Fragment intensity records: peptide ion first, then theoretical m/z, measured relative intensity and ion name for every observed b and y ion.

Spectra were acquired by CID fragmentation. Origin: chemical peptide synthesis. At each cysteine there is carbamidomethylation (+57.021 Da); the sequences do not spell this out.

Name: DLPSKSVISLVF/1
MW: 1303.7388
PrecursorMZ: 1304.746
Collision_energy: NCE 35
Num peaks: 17
378.2387 1 y3+
413.2031 1 b4+
465.2708 1 y4+
541.2980 2 b5+
578.3548 1 y5+
628.3301 5 b6+
677.4232 1 y6+
727.3985 11 b7+
764.4553 1 y7+
840.4825 17 b8+
892.5502 3 y8+
927.5146 7 b9+
979.5823 1 y9+
1040.5986 38 b10+
1076.6350 14 y10+
1139.6670 100 b11+
1189.7191 23 y11+

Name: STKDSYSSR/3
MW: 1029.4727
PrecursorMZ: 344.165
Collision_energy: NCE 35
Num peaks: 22
159.0946 2 b3++
175.0951 61 y3++
175.1190 61 y1+
189.0870 15 b2+
216.6081 5 b4++
256.6268 15 y4++
260.1241 5 b5++
262.1510 40 y2+
300.1428 9 y5++
317.1819 5 b3+
349.1830 93 y3+
357.6563 2 y6++
385.1718 19 b7++
421.7038 100 y7++
428.6878 7 b8++
432.2089 6 b4+
472.2276 22 y8++
512.2463 6 y4+
519.2409 14 b5+
599.2784 1 y5+
682.3043 11 b6+
714.3053 1 y6+

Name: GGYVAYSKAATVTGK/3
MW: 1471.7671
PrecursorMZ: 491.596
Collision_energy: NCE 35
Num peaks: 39
147.1128 1 y1+
153.0946 1 y3++
202.6288 1 y4++
204.1343 1 y2+
253.1527 3 y5++
278.1135 26 b3+
288.6712 5 y6++
305.1819 5 y3+
324.1898 2 y7++
377.1819 30 b4+
388.2372 4 y8++
404.2504 12 y4+
413.7083 14 b8++
431.7533 9 y9++
448.2191 45 b5+
449.2269 33 b9++
484.7455 1 b10++
505.2980 35 y5+
513.2849 73 y10++
535.2693 11 b11++
548.8035 100 y11++
576.3351 26 y6+
584.8035 3 b12++
598.3377 87 y12++
611.2824 16 b6+
635.3273 3 b13++
647.3723 32 y7+
663.8381 4 b14++
679.8694 59 y13++
698.3144 4 b7+
708.3801 3 y14++
775.4672 1 y8+
826.4094 4 b8+
862.4993 1 y9+
897.4465 5 b9+
968.4836 2 b10+
1025.5626 1 y10+
1069.5312 1 b11+
1096.5997 1 y11+

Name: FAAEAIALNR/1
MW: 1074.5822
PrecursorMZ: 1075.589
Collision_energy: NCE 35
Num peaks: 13
402.2459 4 y3+
419.1925 4 b4+
473.2831 7 y4+
490.2296 13 b5+
586.3671 6 y5+
603.3137 14 b6+
657.4042 100 y6+
674.3508 21 b7+
786.4468 5 y7+
787.4349 6 b8+
857.4839 7 y8+
901.4778 1 b9+
928.5211 7 y9+

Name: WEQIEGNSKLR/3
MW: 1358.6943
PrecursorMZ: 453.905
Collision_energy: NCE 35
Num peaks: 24
175.1190 2 y1+
208.6526 1 y3++
252.1686 2 y4++
288.2030 11 y2+
309.1901 3 y5++
316.1292 27 b2+
337.7008 50 y6++
402.2221 15 y7++
416.2980 3 y3+
444.1878 8 b3+
458.7642 23 y8++
503.3300 4 y4+
522.7935 100 y9++
536.7565 1 b9++
557.2719 2 b4+
587.3148 47 y10++
617.3729 1 y5+
674.3944 7 y6+
686.3144 2 b5+
743.3359 1 b6+
803.4370 4 y7+
857.3788 1 b7+
916.5211 1 y8+
944.4108 1 b8+

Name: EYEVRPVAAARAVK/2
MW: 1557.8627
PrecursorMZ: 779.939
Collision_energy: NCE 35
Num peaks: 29
246.1812 1 y2+
293.1132 1 b2+
317.2183 2 y3+
422.1558 3 b3+
437.2269 1 b7++
441.7796 2 y9++
473.3195 2 y4+
508.2640 1 b9++
519.8302 4 y10++
521.2242 2 b4+
543.7825 1 b10++
544.3566 2 y5+
569.3644 69 y11++
615.3937 4 y6+
621.8331 20 b11++
657.3517 8 b12++
677.3253 15 b5+
686.4308 5 y7+
706.8859 100 b13++
785.4992 1 y8+
873.4465 2 b7+
882.5519 41 y9+
944.4836 2 b8+
1015.5208 2 b9+
1038.6531 1 y10+
1086.5579 3 b10+
1242.6589 1 b11+
1266.7640 1 y12+
1412.7645 1 b13+

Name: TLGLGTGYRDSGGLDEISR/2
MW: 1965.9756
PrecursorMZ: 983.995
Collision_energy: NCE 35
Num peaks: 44
375.2350 10 y3+
385.2445 1 b4+
442.2660 1 b5+
460.2534 1 b9++
467.2354 1 y9++
504.2776 62 y4+
517.7669 1 b10++
524.7489 1 y10++
543.3137 1 b6+
561.2829 1 b11++
589.7936 1 b12++
600.3351 1 b7+
619.3046 5 y5+
674.8464 1 b14++
684.3311 2 y12++
712.8419 2 y13++
732.3599 4 b15++
732.3887 4 y6+
763.3657 4 y14++
763.3985 4 b8+
789.4101 5 y7+
791.8764 4 y15++
796.8812 3 b16++
846.4316 11 y8+
848.4185 5 y16++
853.4232 3 b17++
896.9392 2 b18++
919.4996 18 b9+
933.4636 100 y9+
933.4713 100 y18++
1034.5265 73 b10+
1048.4906 12 y10+
1121.5586 5 b11+
1178.5801 3 b12+
1235.6014 3 b13+
1348.6855 7 b14+
1367.6550 2 y12+
1424.6764 1 y13+
1463.7125 90 b15+
1525.7241 1 y14+
1582.7456 1 y15+
1592.7551 16 b16+
1705.8391 4 b17+
1792.8712 6 b18+

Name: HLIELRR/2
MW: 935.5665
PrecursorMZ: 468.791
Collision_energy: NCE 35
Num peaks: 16
175.1190 59 y1+
247.1421 1 b4++
251.1503 100 b2+
287.1770 2 y4++
331.2201 4 y2+
343.7190 10 y5++
364.2343 14 b3+
381.7347 5 b6++
400.2610 33 y6++
444.3041 38 y3+
493.2769 27 b4+
573.3467 21 y4+
606.3610 9 b5+
686.4308 72 y5+
762.4621 73 b6+
799.5148 16 y6+

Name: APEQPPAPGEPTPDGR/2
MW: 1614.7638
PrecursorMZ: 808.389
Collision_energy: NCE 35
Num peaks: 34
232.1404 4 y2+
298.1397 2 b3+
347.1674 1 y3+
426.1983 22 b4+
444.2201 6 y4+
463.2223 3 y9++
498.7409 1 y10++
523.2511 3 b5+
545.2678 1 y5+
547.2673 2 y11++
595.7936 100 y12++
620.3038 2 b6+
642.3206 29 y6+
659.8229 2 y13++
691.3409 25 b7+
724.3442 1 y14++
771.3632 2 y7+
772.8706 10 y15++
788.3937 1 b8+
828.3846 2 y8+
845.4152 1 b9+
925.4374 64 y9+
974.4578 15 b10+
996.4745 5 y10+
1071.5105 1 b11+
1093.5272 23 y11+
1172.5582 8 b12+
1190.5801 96 y12+
1269.6110 1 b13+
1318.6385 1 y13+
1384.6379 8 b14+
1441.6594 1 b15+
1447.6812 2 y14+
1544.7340 1 y15+

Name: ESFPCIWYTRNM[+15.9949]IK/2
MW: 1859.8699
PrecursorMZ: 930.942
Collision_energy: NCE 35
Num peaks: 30
364.1503 1 b3+
407.2323 2 y3+
461.2031 1 b4+
471.2473 1 y7++
521.2752 6 y4+
564.2869 1 y8++
620.8290 8 y9++
621.2337 2 b5+
677.3763 9 y5+
727.8297 2 b11++
734.3178 4 b6+
749.3707 100 y11++
778.4240 17 y6+
801.3474 6 b12++
822.9049 27 y12++
857.8895 6 b13++
866.4209 36 y13++
920.3971 4 b7+
941.4873 13 y7+
1083.4604 2 b8+
1127.5667 36 y8+
1184.5081 2 b9+
1240.6506 6 y9+
1340.6093 5 b10+
1400.6814 3 y10+
1454.6521 3 b11+
1497.7341 7 y11+
1601.6875 2 b12+
1714.7716 2 b13+
1731.8346 1 y13+

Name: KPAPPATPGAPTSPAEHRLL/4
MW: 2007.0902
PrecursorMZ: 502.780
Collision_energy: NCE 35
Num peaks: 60
180.1202 1 y4+++
201.1472 1 y3++
223.1344 1 y5+++
226.1550 1 b2+
245.1860 1 y2+
246.1525 1 b5++
246.8134 1 y6+++
269.6766 1 y4++
279.1643 1 y7+++
281.6710 1 b6++
297.1921 1 b3+
308.1750 1 y8+++
332.1949 9 b7++
334.1979 1 y5++
374.2085 7 y10+++
380.7213 1 b8++
394.2449 1 b4+
397.8875 1 y11+++
401.2871 1 y3+
409.2320 1 b9++
416.8947 1 y12+++
418.2429 2 y7++
444.7505 7 b10++
449.2456 100 y13+++
461.7589 1 y8++
482.9282 8 y14+++
493.2769 1 b11++
506.6072 1 y15+++
512.2827 1 y9++
536.6107 1 b17+++
538.3460 1 y4+
560.8091 15 y10++
562.3348 5 b6+
571.3090 1 y17+++
587.3168 1 b13++
594.9881 1 y18+++
596.3276 2 y11++
624.8384 7 y12++
626.3391 2 b19+++
627.3390 2 y19+++
635.8431 1 b14++
663.3824 21 b7+
667.3886 1 y5+
671.3617 1 b15++
673.3647 36 y13++
723.8886 1 y14++
738.4257 1 y6+
759.4072 1 y15++
760.4352 1 b8+
804.4125 1 b17++
817.4567 1 b9+
835.4785 1 y7+
856.4600 1 y17++
882.4630 1 b18++
888.4938 1 b10+
922.5105 1 y8+
940.5049 1 y19++
1023.5582 1 y9+
1120.6110 1 y10+
1191.6481 1 y11+

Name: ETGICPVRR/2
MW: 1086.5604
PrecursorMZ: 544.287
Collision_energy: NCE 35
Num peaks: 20
175.1190 7 y1+
231.0975 1 b2+
264.1743 1 y4++
288.1190 3 b3+
331.2201 1 y2+
344.1896 4 y5++
400.7316 4 y6++
401.2031 1 b4+
429.2423 10 y7++
430.2885 1 y3+
479.7662 100 y8++
527.3412 16 y4+
561.2337 1 b5+
658.2865 1 b6+
687.3719 3 y5+
757.3549 1 b7+
800.4559 1 y6+
857.4774 1 y7+
913.4560 13 b8+
958.5251 2 y8+